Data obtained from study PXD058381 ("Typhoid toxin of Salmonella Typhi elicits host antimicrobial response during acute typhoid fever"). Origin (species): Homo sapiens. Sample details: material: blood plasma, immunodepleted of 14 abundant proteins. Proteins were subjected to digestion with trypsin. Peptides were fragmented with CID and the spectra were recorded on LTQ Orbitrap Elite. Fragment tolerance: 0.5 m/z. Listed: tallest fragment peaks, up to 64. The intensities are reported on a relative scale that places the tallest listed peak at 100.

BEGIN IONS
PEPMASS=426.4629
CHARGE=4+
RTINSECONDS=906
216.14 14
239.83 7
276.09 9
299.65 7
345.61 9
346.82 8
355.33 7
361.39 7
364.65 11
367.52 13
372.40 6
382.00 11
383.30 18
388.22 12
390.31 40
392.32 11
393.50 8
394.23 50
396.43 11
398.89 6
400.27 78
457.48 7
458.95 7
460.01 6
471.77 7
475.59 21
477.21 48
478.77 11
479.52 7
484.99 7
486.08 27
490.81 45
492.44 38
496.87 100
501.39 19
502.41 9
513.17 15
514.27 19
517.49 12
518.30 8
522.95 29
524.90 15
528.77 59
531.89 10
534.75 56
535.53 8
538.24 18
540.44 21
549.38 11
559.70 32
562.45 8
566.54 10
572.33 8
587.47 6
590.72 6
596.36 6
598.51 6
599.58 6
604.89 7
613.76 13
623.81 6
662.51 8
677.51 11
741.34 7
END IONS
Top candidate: TNIKEYKDSFSNEK, 99%
Modified residues: none | Elemental formula: C74H115N19O27 | Theoretical neutral mass: 1701.8210 Da | Share of listed intensity explained: 31% | Protein: Attractin (ATRN, O75882) | Organism: Homo sapiens | Measured neutral mass: 1701.822 Da | Residues the ladder does not order: I3-K4, Y6-S9, E13-K14
Labelled peaks: 216.14 -> b2+, 276.09 -> y2+, 390.31 -> y3+, 457.48 -> b4+, 477.21 -> y4+, 496.87 -> b8++ or y12+++, 534.75 -> y13+++, 540.44 -> b9++, 559.70 -> y9++, 613.76 -> b10++, 623.81 -> y10++